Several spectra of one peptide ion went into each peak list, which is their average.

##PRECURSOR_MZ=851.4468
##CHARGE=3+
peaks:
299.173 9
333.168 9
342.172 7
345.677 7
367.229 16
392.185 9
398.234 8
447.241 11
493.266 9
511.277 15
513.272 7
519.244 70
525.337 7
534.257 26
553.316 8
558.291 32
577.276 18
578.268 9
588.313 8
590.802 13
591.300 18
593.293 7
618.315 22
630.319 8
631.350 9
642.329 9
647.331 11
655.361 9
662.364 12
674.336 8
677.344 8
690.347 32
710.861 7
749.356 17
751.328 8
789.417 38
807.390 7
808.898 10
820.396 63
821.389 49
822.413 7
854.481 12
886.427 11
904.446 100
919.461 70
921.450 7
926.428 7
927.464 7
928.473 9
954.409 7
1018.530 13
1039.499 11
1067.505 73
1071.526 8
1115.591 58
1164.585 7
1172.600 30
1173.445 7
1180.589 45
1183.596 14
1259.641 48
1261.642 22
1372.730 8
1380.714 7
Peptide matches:
1. PFFQGLVDYIISGPVVAMVWEGK: almost certain, 99%
Theoretical neutral mass: 2551.3185 Da
Explained intensity: 72%
Organism: Zea mays
Order not fixed by the main ion series: P1-F3, Q4-G5, E21-K23
Fragment assignments:
904.446	b8
1067.505	b9
519.244	y4
919.461	y8
820.396	y7
1115.591	y10
821.389	y7 M+1
1259.641	y12
1180.589	b10
789.417	b7
558.291	y10^2
690.347	b6
1172.600	y11
618.315	y5
577.276	b5
749.356	y6
367.229	int PVVA
1018.530	y9
662.364	a6
886.427	b8-H2O
1039.499	a9
299.173	int QGL
333.168	y3
392.185	b3
630.319	y12^2
398.234	int QGLV
1372.730	y13
1380.714	b12

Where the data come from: Biological source: Zea mays. The fragmentation method was CID.